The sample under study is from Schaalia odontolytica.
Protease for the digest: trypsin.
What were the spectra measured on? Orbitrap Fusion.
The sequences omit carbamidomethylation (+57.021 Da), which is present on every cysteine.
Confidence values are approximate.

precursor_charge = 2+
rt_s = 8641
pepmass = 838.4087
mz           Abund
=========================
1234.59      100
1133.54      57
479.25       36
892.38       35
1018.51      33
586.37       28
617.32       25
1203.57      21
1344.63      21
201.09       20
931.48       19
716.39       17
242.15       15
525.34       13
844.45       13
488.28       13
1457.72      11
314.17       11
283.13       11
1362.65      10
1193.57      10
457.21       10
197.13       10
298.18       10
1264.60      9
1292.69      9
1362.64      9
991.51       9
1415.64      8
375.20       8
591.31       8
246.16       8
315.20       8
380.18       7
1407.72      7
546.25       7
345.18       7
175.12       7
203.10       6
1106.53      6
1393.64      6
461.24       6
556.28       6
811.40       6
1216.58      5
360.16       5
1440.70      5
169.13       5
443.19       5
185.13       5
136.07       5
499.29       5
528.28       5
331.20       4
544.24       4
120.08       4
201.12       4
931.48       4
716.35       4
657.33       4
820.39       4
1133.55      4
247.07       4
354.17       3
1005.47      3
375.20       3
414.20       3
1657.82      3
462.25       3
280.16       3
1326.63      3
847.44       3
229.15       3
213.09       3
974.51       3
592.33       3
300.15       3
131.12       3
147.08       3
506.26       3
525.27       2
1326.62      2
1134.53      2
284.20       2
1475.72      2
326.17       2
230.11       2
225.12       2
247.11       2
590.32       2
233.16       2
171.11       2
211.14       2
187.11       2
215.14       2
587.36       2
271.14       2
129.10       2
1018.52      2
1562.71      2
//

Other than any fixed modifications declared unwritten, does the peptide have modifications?
The answer is no.

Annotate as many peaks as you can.
1234.59: y11, 1133.54: y10, 1018.51: y9, 617.32: y5, 1344.63: y12-H2O, 201.09: b2, 931.48: y8, 716.39: y6, 242.15: internal-LQ, 844.45: y7, 488.28: y4, 1457.72: y13-H2O, 314.17: b3, 1362.65: y12, 375.20: y3, 246.16: y2, 175.12: y1, 1216.58: y11-H2O, 525.27: b5-H2O, 1475.72: y13, 230.11: internal-QT

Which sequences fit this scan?
AELQTDSSQVEIEAR
Assignment confidence: 99%
Could also be: n/a

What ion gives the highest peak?
m/z 1234.59 = y11; the last 11 residues (TDSSQVEIEAR), charge 1+.

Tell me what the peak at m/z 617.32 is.
m/z 617.32 is identified as y5, representing the last 5 residues (EIEAR), charge 1+.

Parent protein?
PspA/IM30 family protein (FOC40_02815, A0A857A5Y8), residues 216 to 230; number of other genes with the same peptide: 1.